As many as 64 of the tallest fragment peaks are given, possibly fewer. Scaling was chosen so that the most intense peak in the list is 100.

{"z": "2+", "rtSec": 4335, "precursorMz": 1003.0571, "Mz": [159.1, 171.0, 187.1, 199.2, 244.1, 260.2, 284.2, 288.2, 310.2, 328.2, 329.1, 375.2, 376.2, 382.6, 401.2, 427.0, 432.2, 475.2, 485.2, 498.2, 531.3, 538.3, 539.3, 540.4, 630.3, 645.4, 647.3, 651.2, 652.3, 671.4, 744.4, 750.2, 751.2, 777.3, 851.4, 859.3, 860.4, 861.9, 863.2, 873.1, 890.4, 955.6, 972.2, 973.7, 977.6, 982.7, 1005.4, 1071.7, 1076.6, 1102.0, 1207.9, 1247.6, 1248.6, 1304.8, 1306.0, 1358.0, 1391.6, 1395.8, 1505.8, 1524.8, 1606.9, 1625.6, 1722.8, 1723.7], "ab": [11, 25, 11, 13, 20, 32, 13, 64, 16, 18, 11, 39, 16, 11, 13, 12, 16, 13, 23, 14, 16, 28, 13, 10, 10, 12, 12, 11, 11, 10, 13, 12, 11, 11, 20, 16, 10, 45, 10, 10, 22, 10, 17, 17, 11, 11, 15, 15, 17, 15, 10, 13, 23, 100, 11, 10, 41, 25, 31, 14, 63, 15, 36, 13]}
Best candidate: GIIPTEFGDVLIVIYPMK - very likely, 90%
PTMs: none | Matched intensity: 19% | Bonds covered: 7 of 17 | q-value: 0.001 | From protein: Ral GTPase-activating protein subunit alpha-1 (RALGAPA1, Q6GYQ0) | Organism: Homo sapiens | Neutral mass: 2004.100 Da | Residues the ladder does not order: G1-I2, P4-F7, G8-I12, P16-K18
Matched peaks: 171.0: b2, 260.2: y2-H2O, 284.2: b3, 375.2: y3, 538.3: y4, 539.3: y4 M+1, 651.2: y5, 750.2: y6, 861.9: y15++, 1247.6: y11

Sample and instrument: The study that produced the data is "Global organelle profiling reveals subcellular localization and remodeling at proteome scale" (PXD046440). The study's record names Homo sapiens and Human coronavirus OC43. The study maps the subcellular location of human proteins by immuno-capture of organelles and subcellular structures from HEK293 cells carrying CRISPR-introduced endogenous tags, followed by mass spectrometry. It also profiles how protein localization changes after infection with coronavirus OC43. A centrifugation-based nuclear/organelle/cytosol fractionation complements the immunoprecipitations. Digest: trypsin. Note that the data were acquired on Orbitrap Fusion Lumos with HCD fragmentation. Fragments were measured at unit resolution, so match them within 0.5 m/z.